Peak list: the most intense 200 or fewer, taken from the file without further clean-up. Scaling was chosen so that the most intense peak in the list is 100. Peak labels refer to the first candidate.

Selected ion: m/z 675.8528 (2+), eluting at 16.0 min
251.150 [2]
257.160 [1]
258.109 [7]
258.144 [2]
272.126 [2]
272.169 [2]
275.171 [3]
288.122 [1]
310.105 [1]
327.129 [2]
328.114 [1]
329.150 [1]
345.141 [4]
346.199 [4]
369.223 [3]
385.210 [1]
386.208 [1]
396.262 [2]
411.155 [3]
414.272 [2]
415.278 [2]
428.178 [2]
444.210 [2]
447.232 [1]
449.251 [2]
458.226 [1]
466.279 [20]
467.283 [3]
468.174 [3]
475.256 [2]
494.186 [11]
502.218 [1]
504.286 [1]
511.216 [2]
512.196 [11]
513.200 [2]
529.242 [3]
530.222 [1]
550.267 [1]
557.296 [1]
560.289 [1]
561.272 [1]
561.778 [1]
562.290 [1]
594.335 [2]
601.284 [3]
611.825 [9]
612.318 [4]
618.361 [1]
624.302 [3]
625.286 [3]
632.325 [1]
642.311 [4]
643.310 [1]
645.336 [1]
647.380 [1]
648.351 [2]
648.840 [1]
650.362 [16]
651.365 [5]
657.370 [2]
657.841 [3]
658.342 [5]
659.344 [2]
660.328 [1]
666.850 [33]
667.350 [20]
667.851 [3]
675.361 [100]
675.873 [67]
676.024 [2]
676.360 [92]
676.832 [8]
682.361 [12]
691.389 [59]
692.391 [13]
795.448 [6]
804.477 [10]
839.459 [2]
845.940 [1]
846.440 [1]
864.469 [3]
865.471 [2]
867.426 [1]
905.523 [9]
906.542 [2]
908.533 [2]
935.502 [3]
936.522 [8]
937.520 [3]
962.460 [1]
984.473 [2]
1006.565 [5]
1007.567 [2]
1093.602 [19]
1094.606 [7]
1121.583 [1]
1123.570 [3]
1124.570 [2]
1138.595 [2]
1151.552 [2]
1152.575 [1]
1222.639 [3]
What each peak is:
y2	272.169
y3	369.223
y4	466.279
y5	594.335
y6	691.389
y6++	346.199
y7	804.477
y8	905.523
y9	1006.565
y10	1093.602
y11	1222.639
y11++	611.825
b2	258.109
b3	345.141
b6	660.328
y4-NH3	449.251
b3-H2O	327.129
b3-NH3	328.114
b4-H2O	428.178
b6-H2O	642.311
b8-H2O	867.426
a6	632.325
precursor-H2O++	666.850
y4 13C	467.283
b6-H2O 13C	643.310
precursor-H2O++ 13C	667.350
precursor-H2O++ 13C2	667.851
y6 13C	692.391
y9 13C	1007.567
y10 13C	1094.606
Top candidate: QESTTLPQPPPR
Confidence in the match: 0.99
Formula: C58H95N17O20
Calculated monoisotopic mass: 1349.6939 Da
Mass error: -2.1 ppm
Share of listed intensity explained: 36%
Backbone bonds with an ion: 10 of 11
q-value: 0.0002
Measured neutral mass: 1349.691 Da

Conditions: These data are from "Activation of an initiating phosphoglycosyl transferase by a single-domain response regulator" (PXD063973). Material from Myxococcus xanthus DK 1622 was analysed. Experimental condition: strain: DK1622 background; material: cells. Digestion was done with trypsin. MS2 spectra: HCD, acquired on Orbitrap Exploris 480.